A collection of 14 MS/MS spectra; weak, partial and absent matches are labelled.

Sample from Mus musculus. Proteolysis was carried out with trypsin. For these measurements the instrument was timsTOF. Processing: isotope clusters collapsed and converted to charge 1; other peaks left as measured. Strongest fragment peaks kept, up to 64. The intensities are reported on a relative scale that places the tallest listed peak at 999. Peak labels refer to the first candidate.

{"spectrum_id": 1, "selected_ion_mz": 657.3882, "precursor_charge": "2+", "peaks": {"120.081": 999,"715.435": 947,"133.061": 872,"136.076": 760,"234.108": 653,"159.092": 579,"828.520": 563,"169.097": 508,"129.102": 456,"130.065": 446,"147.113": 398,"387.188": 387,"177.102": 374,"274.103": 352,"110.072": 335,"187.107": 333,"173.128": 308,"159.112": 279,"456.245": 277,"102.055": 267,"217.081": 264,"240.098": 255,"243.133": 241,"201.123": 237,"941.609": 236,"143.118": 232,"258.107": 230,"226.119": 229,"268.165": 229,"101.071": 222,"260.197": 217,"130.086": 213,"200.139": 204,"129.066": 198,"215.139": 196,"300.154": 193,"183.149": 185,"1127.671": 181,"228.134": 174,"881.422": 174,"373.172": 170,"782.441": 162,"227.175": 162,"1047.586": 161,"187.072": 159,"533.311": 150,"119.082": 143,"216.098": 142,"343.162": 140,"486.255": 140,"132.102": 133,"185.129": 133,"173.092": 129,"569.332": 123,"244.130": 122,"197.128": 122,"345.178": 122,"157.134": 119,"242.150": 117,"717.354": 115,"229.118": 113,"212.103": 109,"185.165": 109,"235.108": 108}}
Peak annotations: y1 +K 147.113 | y2 +I 260.197 | y7 715.435 | y8 +I 828.520 | y9 +L 941.609 | y11 +GE 1127.671 | b2 +VS 187.107 | b3 +G 244.130 | b4 +E 373.172 | b5 +L 486.255 | y1-18 129.102 | y1-17 130.086 | b2-18 169.097 | b3-18 226.119 | a2 159.112 | a4 345.178 | internal IGG 228.134 | internal SGE 274.103 | internal GEL 300.154 | internal GGLD 343.162 | internal SGEL 387.188 | Imm-E 102.055
Plausible peptides:
1) VSGELIGGLDIIK [99%]
Cleavages seen: 7 of 12; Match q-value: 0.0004; Source protein: Glutaredoxin-3 (Glrx3, Q9CQM9); Location: 207-219; Species: Mus musculus; Peptide ends: one end was not made by the enzyme

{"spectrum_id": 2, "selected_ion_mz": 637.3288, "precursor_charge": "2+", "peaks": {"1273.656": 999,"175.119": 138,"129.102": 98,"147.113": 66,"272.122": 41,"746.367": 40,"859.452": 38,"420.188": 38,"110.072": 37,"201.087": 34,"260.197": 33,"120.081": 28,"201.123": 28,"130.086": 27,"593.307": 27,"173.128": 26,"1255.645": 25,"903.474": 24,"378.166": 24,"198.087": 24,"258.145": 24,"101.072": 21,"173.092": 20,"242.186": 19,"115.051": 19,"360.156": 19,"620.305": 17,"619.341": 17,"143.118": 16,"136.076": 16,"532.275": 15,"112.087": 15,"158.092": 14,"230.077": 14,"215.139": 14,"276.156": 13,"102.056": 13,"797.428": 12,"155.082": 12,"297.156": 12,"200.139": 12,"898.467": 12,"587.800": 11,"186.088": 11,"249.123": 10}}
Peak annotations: y1 +K 147.113 | y2 +E 276.156 | y8 903.474 | b2 +AE 201.087 | b3 +A 272.122 | y1-18 129.102 | y1-17 130.086 | y2-18 258.145 | y11-17(2+) 593.307 | a2 173.092 | precursor 1273.656 | Imm-E 102.056
Plausible peptides:
1) AEAVADKAELEK [70%]
2) TVNVNTPGQSEK [15%]
The fragments do not clearly separate these candidates.

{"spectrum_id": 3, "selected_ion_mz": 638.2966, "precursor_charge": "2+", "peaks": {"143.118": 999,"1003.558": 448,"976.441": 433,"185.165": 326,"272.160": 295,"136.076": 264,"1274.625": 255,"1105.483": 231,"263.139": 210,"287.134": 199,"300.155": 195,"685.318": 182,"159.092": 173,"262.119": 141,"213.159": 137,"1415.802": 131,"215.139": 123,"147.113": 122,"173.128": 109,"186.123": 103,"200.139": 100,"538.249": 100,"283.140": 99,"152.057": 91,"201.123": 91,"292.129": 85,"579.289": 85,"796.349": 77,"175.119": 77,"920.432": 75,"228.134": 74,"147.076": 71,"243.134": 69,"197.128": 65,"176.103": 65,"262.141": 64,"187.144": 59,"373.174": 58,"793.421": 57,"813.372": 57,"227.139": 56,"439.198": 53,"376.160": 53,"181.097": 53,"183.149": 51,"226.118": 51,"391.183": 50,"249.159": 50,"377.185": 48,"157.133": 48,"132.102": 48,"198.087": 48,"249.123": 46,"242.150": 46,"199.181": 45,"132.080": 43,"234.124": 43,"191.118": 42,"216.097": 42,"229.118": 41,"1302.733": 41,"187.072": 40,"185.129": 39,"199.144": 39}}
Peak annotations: y1 +K 147.113 | y2 +D 262.141 | y3 +E 391.183 | y4 +F 538.249 | y5 +F 685.318 | y6 +Q 813.372 | y7 +Y 976.441 | y8 +E 1105.483 | b2 +[Carbamidomethyl]-IE 300.155 | y3-18 373.174 | y6-17 796.349 | a1 143.118 | a2 272.160 | internal YQ 292.129 | internal YQF 439.198 | Imm-Y 136.076
Plausible peptides:
1) [Carbamidomethyl]-IEYQFFEDK [80%]

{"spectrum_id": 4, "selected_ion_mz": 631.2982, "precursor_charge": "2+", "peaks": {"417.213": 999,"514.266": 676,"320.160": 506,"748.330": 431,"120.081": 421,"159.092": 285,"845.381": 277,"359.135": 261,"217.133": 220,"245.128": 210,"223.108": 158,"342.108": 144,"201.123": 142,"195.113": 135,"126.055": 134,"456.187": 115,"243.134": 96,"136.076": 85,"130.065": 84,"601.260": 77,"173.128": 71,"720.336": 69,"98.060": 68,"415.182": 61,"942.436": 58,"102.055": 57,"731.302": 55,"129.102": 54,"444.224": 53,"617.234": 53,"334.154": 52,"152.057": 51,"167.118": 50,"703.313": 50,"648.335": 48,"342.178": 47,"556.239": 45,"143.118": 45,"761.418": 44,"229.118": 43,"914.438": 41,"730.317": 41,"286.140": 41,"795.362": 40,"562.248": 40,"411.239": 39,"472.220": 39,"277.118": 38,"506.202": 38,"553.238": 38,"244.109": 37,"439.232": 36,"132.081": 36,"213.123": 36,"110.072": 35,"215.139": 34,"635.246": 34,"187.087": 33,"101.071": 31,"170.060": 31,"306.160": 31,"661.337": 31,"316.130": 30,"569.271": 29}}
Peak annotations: y2 +FG 223.108 | y3 +P 320.160 | y4 +P 417.213 | y5 +P 514.266 | y6 +F 661.337 | b2 +WG 244.109 | b3 +D 359.135 | b4 +I 472.220 | b5 +E 601.260 | b6 +F 748.330 | b7 +P 845.381 | b8 +P 942.436 | b6-18 730.317 | a4 444.224 | a6 720.336 | a8 914.438 | internal PP-28 167.118 | internal PP 195.113 | internal DI-28 201.123 | internal IE-28 215.139 | internal FP-28 217.133 | internal DI 229.118 | internal IE 243.134 | internal FP 245.128 | internal EF 277.118 | internal GDI 286.140 | internal GDIE 415.182 | internal FPPP 439.232 | Imm-E 102.055 | Imm-F 120.081 | Imm-W 159.092
Plausible peptides:
1) WGDIEFPPPFG [99%]
Cleavages seen: 8 of 10; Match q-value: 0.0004; Source protein: ATP-citrate synthase (Acly, Q91V92); Location: 233-243; Species: Mus musculus; Peptide ends: one end was not made by the enzyme

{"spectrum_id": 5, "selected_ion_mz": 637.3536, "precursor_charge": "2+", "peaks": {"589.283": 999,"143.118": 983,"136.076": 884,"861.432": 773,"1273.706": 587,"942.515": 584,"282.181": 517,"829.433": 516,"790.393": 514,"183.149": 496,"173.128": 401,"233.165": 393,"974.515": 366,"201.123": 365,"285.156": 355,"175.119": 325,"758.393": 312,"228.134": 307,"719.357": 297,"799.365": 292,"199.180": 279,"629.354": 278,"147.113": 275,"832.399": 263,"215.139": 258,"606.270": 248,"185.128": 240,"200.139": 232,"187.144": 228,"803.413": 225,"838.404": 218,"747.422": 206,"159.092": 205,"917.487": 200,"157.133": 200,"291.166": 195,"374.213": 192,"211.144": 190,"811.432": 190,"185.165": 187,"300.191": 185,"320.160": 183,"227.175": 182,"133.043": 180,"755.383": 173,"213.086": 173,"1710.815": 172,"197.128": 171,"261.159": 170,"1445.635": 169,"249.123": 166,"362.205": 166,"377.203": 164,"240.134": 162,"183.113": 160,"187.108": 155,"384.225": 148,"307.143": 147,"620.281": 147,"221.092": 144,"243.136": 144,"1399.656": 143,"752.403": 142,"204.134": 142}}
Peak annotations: nothing assigned
Plausible peptides: none found

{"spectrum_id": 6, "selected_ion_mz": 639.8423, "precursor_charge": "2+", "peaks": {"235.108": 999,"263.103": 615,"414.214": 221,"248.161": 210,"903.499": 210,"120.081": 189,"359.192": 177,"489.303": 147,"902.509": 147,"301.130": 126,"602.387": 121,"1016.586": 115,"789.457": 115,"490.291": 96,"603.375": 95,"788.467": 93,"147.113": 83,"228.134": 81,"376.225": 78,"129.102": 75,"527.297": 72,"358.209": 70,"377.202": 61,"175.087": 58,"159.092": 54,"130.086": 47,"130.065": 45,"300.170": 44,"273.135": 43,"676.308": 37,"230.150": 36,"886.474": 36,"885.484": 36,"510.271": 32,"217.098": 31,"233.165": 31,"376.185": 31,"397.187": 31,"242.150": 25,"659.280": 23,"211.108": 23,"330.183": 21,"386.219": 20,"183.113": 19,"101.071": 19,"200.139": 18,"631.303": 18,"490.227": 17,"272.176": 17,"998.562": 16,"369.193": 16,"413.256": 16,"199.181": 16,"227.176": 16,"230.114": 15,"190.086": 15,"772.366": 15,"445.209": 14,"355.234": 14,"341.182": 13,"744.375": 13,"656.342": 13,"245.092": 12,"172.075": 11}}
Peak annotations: y1 +K 147.113 | y2 +T 248.161 | y4 +IQ 489.303 | y5 +L 602.387 | y6 +W 788.467 | y7 +N[Deamidated] 903.499 | y8 +I 1016.586 | b2 +DF 263.103 | b3 +I 376.185 | y1-18 129.102 | y1-17 130.086 | y2-18 230.150 | y3-18 358.209 | y3-17 359.192 | y7-18 885.484 | y7-17 886.474 | y8-18 998.562 | b2-18 245.092 | b5-18 659.280 | b6-18 772.366 | a2 235.108 | internal LI-28 199.181 | internal LI 227.176 | internal QT 230.114 | internal IQ 242.150 | internal WL-28 272.176 | internal WL 300.170 | internal LIQ 355.234 | internal WLI 413.256 | Imm-Q 101.071 | Imm-F 120.081 | Imm-W 159.092
Plausible peptides:
1) DFIN[Deamidated]WLIQTK [45%]
2) DFINWLIQ[Deamidated]TK [25%]
3) DFINWLIQTK selected as M+1 [15%]
Source protein: Pro-glucagon (Gcg, P55095); Location: 166-175; Species: Mus musculus

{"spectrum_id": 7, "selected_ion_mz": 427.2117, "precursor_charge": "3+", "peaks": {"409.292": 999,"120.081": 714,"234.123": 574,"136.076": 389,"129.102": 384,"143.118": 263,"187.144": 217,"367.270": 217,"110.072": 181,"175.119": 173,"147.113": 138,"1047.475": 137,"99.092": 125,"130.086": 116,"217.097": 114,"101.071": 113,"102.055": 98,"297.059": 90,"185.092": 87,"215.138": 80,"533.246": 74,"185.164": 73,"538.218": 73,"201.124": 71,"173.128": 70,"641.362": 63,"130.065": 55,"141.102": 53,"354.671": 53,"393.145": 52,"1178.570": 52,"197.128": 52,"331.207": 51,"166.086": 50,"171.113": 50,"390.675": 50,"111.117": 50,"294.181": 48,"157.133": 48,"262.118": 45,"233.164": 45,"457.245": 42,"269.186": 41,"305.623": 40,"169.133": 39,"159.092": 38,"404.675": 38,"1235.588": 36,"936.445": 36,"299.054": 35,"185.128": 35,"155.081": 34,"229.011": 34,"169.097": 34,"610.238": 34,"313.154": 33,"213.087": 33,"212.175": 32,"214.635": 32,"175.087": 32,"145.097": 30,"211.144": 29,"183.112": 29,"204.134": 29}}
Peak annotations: y1 +R 175.119 | y3 +GV 331.207 | y4(2+) +P 214.635 | y8 936.445 | y9(2+) +E 533.246 | y10 +L 1178.570 | b2 +TL 215.138 | b5 +EVE[Cation:Ca] 610.238 | y9-18 1047.475 | b2-18 197.128 | a2 187.144 | Imm-E 102.055
Plausible peptides:
1) TLEVEIEPGVR plus a calcium ion in place of two protons (+37.947 Da), site not determined [40%]

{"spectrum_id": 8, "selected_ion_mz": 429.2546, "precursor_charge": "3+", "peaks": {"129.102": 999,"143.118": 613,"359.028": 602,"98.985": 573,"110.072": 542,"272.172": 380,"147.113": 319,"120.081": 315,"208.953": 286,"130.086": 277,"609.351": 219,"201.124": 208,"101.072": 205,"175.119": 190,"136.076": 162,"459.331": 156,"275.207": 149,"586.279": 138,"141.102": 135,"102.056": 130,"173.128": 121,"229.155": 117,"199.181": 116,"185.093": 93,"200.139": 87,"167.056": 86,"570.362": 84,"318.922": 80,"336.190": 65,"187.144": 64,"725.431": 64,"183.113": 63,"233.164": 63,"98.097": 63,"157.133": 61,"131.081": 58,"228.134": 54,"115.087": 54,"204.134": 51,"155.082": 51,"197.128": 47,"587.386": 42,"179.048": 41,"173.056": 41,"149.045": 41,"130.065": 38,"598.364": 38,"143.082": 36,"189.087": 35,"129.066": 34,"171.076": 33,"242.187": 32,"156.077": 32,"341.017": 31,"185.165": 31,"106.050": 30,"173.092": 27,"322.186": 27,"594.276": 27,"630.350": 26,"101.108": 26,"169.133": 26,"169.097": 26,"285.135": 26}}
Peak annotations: y1 +K 147.113 | y2 +K 275.207 | y4 +AI 459.331 | y5 +Q 587.386 | b5 586.279 | y1-18 129.102 | y1-17 130.086 | y5-17 570.362 | b2-18(2+) 141.102 | b5-17(2+) 285.135 | a1 143.118 | Imm-Q 101.072 | Imm-K 101.108
Plausible peptides:
1) [Carbamidomethyl]-LKGDDLQAIKK [40%]
2) LKGDD[Carbamidomethyl]LQAIKK [15%]
3) LKGD[Carbamidomethyl]DLQAIKK [10%]
The site of the modification is ambiguous.

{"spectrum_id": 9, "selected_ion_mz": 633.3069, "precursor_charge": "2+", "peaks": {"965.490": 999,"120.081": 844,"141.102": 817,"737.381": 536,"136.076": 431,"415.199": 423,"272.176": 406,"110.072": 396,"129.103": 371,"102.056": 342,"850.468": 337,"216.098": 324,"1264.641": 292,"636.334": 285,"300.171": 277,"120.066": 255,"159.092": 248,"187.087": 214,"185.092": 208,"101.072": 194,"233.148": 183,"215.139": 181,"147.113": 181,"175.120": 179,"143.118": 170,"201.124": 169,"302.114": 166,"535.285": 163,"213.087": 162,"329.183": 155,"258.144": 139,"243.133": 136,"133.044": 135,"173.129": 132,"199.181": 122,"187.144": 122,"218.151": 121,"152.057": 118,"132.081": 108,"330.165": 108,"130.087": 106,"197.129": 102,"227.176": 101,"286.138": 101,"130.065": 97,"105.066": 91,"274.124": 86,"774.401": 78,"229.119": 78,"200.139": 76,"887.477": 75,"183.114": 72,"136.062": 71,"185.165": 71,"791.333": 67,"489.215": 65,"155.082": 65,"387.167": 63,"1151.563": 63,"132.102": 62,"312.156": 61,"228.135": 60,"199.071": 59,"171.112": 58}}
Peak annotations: y1 +T 120.066 | y2 +I 233.148 | b2 +SQ 216.098 | b3 +L 329.183 | b4 +C[Carbamidomethyl] 489.215 | b7 +SQS 791.333 | y1-18 102.056 | y2-18 215.139 | b2-17 199.071 | b3-17 312.156 | Imm-Q 101.072 | Imm-C(cam) 133.044
Plausible peptides:
1) SQLC[Carbamidomethyl]SQSLEIT [85%]
Cleavages seen: 6 of 10; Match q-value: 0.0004; Source protein: General vesicular transport factor p115 (Uso1, Q9Z1Z0); Location: 799-809; Species: Mus musculus; Peptide ends: one end was not made by the enzyme

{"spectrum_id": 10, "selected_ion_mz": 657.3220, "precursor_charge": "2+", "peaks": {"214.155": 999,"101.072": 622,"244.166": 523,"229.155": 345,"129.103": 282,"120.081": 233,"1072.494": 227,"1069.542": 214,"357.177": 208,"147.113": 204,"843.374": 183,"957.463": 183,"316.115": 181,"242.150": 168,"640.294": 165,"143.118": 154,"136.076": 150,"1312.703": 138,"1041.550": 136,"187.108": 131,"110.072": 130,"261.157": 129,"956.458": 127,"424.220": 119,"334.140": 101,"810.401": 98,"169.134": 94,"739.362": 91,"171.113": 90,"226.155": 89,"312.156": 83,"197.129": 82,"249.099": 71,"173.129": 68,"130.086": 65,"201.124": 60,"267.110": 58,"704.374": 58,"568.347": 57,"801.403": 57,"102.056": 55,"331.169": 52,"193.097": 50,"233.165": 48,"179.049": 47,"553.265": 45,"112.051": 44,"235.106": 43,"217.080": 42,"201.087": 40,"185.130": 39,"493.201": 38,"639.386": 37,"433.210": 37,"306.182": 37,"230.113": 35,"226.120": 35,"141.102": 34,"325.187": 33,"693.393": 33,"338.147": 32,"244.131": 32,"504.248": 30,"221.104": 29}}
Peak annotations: y1 +K 147.113 | y2 +N 261.157 | y3 +Y 424.220 | y4 +E 553.265 | y5 +S 640.294 | y6 +V 739.362 | y7 +A 810.401 | y8 +F 957.463 | y9 +D 1072.494 | b2 +[Carbamidomethyl]-AL 242.150 | b3 +D 357.177 | b4 +F 504.248 | y1-18 129.103 | y1-17 130.086 | y2-17 244.131 | a1 101.072 | a2 214.155 | internal AV-28 143.118 | internal AV 171.113 | internal VS 187.108 | internal SE 217.080 | internal DFA 334.140 | internal DFAV 433.210 | Imm-E 102.056 | Imm-F 120.081 | Imm-Y 136.076
Plausible peptides:
1) [Carbamidomethyl]-ALDFAVSEYNK [70%]

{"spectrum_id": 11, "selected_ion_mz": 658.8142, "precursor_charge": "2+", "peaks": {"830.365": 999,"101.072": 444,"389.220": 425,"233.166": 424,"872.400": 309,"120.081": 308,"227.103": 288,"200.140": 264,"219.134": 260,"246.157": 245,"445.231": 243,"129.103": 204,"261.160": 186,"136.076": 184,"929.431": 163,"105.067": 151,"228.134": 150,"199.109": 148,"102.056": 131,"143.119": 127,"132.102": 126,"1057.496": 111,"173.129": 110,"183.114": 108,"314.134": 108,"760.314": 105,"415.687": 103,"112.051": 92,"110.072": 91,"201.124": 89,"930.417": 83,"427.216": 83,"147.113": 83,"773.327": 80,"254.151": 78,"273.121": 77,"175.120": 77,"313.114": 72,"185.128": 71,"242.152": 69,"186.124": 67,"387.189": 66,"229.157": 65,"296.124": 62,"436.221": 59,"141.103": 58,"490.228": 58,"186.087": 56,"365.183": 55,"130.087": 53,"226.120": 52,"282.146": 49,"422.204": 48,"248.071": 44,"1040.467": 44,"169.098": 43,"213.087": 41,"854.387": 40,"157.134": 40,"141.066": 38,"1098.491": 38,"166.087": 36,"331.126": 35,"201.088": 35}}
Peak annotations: y1 +I 132.102 | y2 +S 219.134 | y4 +PE 445.231 | b7 773.327 | b8 +V 872.400 | b10 +PE 1098.491 | y2-18 201.124 | y4-18 427.216 | b8-18 854.387 | Imm-E 102.056
Plausible peptides:
1) KEVEGDDVPESI [80%]

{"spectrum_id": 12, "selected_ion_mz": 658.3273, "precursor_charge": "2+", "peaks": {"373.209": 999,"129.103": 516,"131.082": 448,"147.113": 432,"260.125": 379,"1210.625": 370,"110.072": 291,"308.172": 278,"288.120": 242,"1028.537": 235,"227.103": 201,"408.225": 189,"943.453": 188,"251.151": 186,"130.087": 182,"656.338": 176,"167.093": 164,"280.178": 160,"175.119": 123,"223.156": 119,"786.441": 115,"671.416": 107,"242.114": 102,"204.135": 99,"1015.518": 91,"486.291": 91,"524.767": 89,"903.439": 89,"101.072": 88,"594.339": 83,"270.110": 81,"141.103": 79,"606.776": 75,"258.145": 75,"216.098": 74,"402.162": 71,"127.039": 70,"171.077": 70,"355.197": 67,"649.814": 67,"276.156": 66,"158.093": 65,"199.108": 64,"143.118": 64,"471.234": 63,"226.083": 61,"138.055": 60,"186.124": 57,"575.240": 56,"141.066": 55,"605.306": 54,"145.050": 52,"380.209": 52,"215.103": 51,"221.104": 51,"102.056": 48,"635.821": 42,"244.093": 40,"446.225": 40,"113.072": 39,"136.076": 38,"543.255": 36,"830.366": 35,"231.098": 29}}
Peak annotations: y1 +K 147.113 | y2 +E 276.156 | y3 +P 373.209 | y4 +I 486.291 | y6 +GK 671.416 | y7 +D 786.441 | y9 +NQ 1028.537 | b2 +[Carbamidomethyl]-TE 288.120 | b3 +N 402.162 | b7 830.366 | b8 +I 943.453 | y1-18 129.103 | y1-17 130.087 | y2-18 258.145 | y3-18 355.197 | b2-18 270.110 | a1 131.082 | a2 260.125 | precursor-17(2+) 649.814 | internal GK 186.124 | internal PE-28 199.108 | internal EN-28 216.098 | internal EN-18 226.083 | internal PE 227.103 | internal EN 244.093 | Imm-Q 101.072 | Imm-E 102.056
Plausible peptides:
1) [Carbamidomethyl]-TENQDGKIPEK [65%]
2) TE[Carbamidomethyl]NQDGKIPEK [5%]
The site of the modification is ambiguous.

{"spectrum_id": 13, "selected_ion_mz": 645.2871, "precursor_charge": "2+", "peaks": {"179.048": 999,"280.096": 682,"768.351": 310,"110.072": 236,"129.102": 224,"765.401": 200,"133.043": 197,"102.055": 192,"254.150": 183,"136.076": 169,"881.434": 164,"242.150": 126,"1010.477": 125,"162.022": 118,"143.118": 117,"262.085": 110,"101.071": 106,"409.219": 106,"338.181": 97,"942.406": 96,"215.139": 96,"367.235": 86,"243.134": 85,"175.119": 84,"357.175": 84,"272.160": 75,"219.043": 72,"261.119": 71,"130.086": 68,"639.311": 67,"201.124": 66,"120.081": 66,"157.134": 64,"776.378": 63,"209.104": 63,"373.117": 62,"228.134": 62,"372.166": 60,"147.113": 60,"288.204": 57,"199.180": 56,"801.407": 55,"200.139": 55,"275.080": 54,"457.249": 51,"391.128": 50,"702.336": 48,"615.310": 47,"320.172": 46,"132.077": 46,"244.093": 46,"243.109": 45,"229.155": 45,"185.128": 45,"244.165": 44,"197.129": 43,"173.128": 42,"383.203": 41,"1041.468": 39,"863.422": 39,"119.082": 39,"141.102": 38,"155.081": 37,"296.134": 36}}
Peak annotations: y1 +C[Carbamidomethyl] 179.048 | y2 +T 280.096 | b2 +IS 201.124 | b3 +H 338.181 | b4 +A 409.219 | b6 +TE 639.311 | b7 +E 768.351 | b8 +L 881.434 | b9 +E 1010.477 | y2-18 262.085 | y3-18 391.128 | b3-18 320.172 | b8-18 863.422 | a2 173.128 | internal HA 209.104 | internal EL-28 215.139 | internal EL 243.134 | internal SHA 296.134 | Imm-E 102.055 | Imm-H 110.072 | Imm-C(cam) 133.043
Plausible peptides:
1) ISHATEELETC[Carbamidomethyl] [99%]
Cleavages seen: 8 of 10; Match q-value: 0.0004; Source protein: Melanoma inhibitory activity protein 2 (Mia2, Q91ZV0); Location: 1016-1026; Species: Mus musculus; Peptide ends: one end was not made by the enzyme

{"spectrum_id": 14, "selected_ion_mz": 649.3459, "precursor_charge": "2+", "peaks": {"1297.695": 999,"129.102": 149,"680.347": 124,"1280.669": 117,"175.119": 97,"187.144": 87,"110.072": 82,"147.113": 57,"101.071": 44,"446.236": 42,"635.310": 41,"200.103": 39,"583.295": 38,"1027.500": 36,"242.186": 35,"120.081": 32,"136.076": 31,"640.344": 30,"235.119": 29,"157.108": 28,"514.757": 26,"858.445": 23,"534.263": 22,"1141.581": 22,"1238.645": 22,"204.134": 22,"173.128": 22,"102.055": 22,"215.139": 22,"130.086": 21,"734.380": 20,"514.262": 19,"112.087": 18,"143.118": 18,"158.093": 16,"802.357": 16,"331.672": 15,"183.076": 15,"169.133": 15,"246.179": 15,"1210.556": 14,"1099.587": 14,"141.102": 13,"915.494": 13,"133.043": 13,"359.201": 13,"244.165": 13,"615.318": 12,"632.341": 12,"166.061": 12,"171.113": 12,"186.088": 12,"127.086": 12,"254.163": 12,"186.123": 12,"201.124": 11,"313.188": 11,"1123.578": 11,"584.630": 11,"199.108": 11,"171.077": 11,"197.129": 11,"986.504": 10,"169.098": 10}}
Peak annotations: y1 +R 175.119 | y9 915.494 | y11 +PE 1141.581 | b2 +RP 254.163 | b11 1123.578 | y1-18 157.108 | y1-17 158.093 | y10-17 1027.500 | y10-17(2+) 514.262 | b5-17 534.263 | b6-17 635.310 | precursor-18(2+) 640.344 | precursor 1297.695 | Imm-E 102.055 | Imm-R-17 112.087
Plausible peptides:
1) RPEAPTAALSER [50%]